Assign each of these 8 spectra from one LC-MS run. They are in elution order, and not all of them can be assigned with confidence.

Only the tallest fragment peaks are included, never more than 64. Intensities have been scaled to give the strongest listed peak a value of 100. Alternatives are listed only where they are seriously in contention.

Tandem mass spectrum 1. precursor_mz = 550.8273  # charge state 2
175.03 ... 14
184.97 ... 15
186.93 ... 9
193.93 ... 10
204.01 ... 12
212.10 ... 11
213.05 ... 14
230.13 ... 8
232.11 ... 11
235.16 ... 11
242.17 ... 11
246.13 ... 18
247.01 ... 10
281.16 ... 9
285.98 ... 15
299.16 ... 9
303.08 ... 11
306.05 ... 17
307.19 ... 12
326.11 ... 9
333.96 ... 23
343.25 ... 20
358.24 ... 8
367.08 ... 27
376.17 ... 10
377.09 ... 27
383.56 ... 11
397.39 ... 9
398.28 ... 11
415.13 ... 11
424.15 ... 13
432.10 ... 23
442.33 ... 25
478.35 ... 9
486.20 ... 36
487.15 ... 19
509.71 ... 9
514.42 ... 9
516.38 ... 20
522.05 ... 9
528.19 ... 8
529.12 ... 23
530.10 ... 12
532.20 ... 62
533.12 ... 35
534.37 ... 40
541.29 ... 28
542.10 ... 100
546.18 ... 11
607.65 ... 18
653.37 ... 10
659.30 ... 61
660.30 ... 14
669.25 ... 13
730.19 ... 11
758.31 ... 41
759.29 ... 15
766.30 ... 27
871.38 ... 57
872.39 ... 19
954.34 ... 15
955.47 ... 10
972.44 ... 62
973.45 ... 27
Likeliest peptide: KTLVLNNNGK 0.99
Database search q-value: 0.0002 | Species: Escherichia coli
Explained peaks: {"204.01": "y2", "432.10": "y4", "546.18": "y5", "659.30": "y6", "758.31": "y7", "871.38": "y8", "972.44": "y9", "230.13": "b2", "343.25": "b3", "442.33": "b4", "669.25": "b6", "415.13": "y4-17", "528.19": "y5-18", "529.12": "y5-17", "212.10": "b2-18", "213.05": "b2-17", "326.11": "b3-17", "424.15": "b4-18", "542.10": "p-18^2", "660.30": "y6 isotope", "759.29": "y7 isotope", "872.39": "y8 isotope", "973.45": "y9 isotope"}

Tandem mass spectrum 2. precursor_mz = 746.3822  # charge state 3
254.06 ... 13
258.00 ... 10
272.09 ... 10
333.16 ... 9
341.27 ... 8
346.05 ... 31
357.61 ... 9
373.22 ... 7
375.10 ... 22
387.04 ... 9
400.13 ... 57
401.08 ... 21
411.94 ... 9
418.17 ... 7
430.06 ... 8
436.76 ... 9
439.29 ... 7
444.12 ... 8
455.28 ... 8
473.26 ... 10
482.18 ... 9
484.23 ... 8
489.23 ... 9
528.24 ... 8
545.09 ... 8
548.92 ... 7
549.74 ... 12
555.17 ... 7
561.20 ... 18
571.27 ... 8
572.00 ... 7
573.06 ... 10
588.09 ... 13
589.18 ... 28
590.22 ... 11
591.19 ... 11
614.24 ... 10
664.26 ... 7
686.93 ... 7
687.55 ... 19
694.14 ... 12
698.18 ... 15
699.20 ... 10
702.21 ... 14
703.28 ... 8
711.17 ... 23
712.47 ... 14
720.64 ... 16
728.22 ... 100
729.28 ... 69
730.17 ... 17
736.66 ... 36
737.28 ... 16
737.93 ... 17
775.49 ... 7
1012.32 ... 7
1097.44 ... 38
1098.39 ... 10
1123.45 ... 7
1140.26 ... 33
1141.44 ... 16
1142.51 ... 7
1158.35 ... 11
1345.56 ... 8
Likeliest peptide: KLEQQQANAEPEEQVDPRK 0.60; alternatively anything else 0.40
Explained peaks: {"400.13": "y3", "258.00": "y4^2", "614.24": "y5", "1097.44": "y9", "549.74": "y9^2", "1140.26": "b10", "571.27": "b10^2", "482.18": "b4-17", "737.28": "b6-18", "1123.45": "b10-17", "401.08": "y3 isotope", "1098.39": "y9 isotope", "1141.44": "b10 isotope"}

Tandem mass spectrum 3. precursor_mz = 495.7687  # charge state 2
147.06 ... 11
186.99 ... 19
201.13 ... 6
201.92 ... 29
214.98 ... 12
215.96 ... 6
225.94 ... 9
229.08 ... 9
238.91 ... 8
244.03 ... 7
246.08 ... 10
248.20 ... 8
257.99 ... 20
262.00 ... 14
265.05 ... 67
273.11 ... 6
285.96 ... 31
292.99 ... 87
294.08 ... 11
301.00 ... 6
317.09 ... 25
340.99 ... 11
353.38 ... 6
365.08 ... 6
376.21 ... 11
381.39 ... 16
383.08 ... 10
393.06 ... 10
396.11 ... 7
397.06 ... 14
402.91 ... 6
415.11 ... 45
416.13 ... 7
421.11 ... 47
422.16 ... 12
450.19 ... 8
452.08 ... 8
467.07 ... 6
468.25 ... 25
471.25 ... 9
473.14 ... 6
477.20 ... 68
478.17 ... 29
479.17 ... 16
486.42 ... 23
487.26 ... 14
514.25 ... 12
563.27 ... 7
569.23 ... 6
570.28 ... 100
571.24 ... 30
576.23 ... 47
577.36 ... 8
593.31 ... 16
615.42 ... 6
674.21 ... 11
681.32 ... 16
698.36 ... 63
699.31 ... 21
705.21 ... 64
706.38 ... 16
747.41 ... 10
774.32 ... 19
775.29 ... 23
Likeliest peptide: YEQPGVAVK 0.99
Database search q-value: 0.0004 | Species: Escherichia coli
Explained peaks: {"147.06": "y1", "246.08": "y2", "317.09": "y3", "473.14": "y5", "570.28": "y6", "285.96": "y6^2", "698.36": "y7", "292.99": "b2", "421.11": "b3", "674.21": "b6", "229.08": "y2-17", "681.32": "y7-17", "265.05": "a2", "393.06": "a3", "422.16": "b3 isotope", "571.24": "y6 isotope", "699.31": "y7 isotope"}

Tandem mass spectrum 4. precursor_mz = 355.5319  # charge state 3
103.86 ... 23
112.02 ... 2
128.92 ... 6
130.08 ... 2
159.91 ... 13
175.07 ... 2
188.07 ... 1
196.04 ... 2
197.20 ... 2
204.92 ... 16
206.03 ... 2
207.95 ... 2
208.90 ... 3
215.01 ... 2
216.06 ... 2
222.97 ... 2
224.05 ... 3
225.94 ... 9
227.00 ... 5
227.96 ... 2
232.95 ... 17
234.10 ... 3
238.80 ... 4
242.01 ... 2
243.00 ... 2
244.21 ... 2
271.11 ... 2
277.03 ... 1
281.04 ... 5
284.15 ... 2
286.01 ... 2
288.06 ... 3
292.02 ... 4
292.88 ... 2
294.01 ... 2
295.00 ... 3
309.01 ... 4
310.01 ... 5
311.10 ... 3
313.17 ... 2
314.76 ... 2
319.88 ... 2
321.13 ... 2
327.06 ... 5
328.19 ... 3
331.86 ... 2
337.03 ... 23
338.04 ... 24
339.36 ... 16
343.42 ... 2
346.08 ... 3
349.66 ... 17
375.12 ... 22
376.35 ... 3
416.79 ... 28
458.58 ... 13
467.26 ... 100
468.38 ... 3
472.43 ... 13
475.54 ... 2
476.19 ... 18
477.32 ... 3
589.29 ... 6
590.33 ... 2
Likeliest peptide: MTDKLTSLR 0.99
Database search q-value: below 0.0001 | Species: Escherichia coli
Explained peaks: {"175.07": "y1", "288.06": "y2", "375.12": "y3", "416.79": "y7^2", "467.26": "y8^2", "232.95": "b2", "215.01": "b2-18", "476.19": "y4 or b4", "349.66": "p-18^3"}

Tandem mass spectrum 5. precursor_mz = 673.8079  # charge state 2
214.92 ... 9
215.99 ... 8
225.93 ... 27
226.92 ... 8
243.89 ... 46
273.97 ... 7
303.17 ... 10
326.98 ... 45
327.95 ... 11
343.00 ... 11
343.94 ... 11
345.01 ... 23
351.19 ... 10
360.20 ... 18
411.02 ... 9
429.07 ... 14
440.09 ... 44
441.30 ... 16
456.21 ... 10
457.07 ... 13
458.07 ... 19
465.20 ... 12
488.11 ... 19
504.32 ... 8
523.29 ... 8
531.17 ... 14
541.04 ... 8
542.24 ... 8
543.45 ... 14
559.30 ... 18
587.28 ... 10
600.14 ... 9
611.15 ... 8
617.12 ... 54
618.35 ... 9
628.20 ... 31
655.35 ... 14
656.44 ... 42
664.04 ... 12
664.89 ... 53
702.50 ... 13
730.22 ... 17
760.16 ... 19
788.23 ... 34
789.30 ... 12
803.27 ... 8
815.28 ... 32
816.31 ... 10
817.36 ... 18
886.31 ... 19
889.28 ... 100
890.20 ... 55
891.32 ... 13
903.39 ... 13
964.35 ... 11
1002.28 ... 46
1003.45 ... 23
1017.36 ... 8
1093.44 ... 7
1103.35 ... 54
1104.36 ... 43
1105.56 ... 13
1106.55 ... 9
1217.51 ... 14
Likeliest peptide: NETLTC(cam)YNGFK 0.99
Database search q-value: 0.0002 | Species: Escherichia coli
Explained peaks: {"351.19": "y3", "465.20": "y4", "628.20": "y5", "788.23": "y6", "889.28": "y7", "1002.28": "y8", "1103.35": "y9", "617.12": "y10^2", "243.89": "b2", "345.01": "b3", "458.07": "b4", "559.30": "b5", "611.15": "y5-17", "225.93": "b2-18", "326.98": "b3-18", "440.09": "b4-18", "531.17": "a5", "664.89": "p-18^2", "789.30": "y6 isotope", "890.20": "y7 isotope", "1003.45": "y8 isotope", "1104.36": "y9 isotope"}

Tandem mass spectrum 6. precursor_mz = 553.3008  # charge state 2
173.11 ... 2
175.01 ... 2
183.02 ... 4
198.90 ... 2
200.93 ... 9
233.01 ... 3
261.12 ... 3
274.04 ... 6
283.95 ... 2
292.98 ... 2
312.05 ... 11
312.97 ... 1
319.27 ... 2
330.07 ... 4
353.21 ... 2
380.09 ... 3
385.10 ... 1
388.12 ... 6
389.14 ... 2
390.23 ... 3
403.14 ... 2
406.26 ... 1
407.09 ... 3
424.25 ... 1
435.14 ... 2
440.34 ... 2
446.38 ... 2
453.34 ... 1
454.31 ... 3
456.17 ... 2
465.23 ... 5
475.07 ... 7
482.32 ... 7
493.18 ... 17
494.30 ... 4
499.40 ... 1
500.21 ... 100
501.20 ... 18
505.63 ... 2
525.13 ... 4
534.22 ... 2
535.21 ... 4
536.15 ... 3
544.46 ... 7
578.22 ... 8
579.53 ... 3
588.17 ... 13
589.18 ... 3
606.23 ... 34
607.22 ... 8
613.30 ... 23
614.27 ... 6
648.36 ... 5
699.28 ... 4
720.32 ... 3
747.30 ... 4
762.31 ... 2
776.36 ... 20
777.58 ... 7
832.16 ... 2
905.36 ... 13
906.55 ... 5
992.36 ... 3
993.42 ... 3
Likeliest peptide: LSEYLPEVR 0.99
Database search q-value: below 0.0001 | Species: Escherichia coli
Explained peaks: {"175.01": "y1", "274.04": "y2", "403.14": "y3", "500.21": "y4", "613.30": "y5", "776.36": "y6", "905.36": "y7", "992.36": "y8", "200.93": "b2", "330.07": "b3", "493.18": "b4", "606.23": "b5", "183.02": "b2-18", "312.05": "b3-18", "475.07": "b4-18", "588.17": "b5-18", "173.11": "a2", "465.23": "a4", "578.22": "a5", "494.30": "b4 isotope", "501.20": "y4 isotope", "589.18": "b5-18 isotope", "607.22": "b5 isotope", "614.27": "y5 isotope", "906.55": "y7 isotope"}

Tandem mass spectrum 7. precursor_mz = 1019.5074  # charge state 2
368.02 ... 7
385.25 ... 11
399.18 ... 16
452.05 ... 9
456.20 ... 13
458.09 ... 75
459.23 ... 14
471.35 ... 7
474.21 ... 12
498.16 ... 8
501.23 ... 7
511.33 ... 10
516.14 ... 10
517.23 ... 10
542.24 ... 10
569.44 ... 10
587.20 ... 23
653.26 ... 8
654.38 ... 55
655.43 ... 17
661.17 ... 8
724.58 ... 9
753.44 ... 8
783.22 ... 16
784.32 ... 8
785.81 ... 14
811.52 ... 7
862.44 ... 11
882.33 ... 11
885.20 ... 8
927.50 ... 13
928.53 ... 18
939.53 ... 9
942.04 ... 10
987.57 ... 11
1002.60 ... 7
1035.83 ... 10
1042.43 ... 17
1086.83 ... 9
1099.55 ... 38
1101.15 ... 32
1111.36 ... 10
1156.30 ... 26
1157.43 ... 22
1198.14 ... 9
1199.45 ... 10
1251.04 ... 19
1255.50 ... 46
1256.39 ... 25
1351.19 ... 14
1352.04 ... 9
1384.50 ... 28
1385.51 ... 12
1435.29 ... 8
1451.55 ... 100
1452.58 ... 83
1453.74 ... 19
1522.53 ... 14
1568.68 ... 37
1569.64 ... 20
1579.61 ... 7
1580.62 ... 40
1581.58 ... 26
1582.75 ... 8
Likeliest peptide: AMLAEAPVVNDGSEPVPEGR 0.90
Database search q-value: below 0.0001 | Species: Escherichia coli
Explained peaks: {"458.09": "y4", "654.38": "y6", "1042.43": "y10", "1156.30": "y11", "1255.50": "y12", "1451.55": "y14", "1522.53": "y15", "516.14": "b5", "587.20": "b6", "882.33": "b9", "1111.36": "b11", "1384.50": "b14", "1580.62": "b16", "498.16": "b5-18", "783.22": "y7 or b8", "459.23": "y4 isotope", "655.43": "y6 isotope", "1157.43": "y11 isotope", "1256.39": "y12 isotope", "1385.51": "b14 isotope", "1452.58": "y14 isotope", "1581.58": "b16 isotope"}

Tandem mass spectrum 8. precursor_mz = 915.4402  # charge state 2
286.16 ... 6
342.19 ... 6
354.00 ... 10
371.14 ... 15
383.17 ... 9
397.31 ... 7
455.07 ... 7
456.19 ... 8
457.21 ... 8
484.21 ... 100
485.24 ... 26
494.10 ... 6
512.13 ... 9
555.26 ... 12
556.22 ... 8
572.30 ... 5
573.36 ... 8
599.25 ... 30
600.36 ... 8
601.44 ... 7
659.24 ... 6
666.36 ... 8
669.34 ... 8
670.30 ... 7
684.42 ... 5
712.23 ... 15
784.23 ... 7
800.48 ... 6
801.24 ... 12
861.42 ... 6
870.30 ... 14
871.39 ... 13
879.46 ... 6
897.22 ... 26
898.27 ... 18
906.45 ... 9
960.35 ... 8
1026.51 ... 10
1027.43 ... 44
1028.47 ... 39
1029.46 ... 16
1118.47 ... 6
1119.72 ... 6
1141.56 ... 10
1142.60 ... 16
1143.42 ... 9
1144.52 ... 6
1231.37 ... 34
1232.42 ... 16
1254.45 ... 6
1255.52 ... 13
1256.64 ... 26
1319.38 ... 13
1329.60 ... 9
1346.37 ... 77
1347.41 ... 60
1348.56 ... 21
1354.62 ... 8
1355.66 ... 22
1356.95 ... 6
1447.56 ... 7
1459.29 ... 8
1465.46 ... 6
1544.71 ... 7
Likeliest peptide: (pyro)-QRDEAEFTGVDDIPVR 0.90
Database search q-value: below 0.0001 | Species: Escherichia coli
Explained peaks: {"371.14": "y3", "484.21": "y4", "599.25": "y5", "870.30": "y8", "1118.47": "y10", "1447.56": "y13", "383.17": "b3", "512.13": "b4", "712.23": "b6", "960.35": "b8", "1231.37": "b11", "1346.37": "b12", "1544.71": "y14-18", "494.10": "b4-18", "555.26": "a5", "906.45": "p-18^2", "485.24": "y4 isotope", "600.36": "y5 isotope", "1232.42": "b11 isotope", "1347.41": "b12 isotope"}

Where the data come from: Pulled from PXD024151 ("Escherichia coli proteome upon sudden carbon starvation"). The sample analysed here came from Escherichia coli. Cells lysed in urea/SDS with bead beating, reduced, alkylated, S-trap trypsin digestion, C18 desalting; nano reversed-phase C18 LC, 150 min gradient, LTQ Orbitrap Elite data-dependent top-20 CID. Conditions of this sample: material: cells. Digestion enzyme: trypsin. Mass spectrometer LTQ Orbitrap Elite, fragmentation CID. Fragment m/z values are accurate only to about 0.5.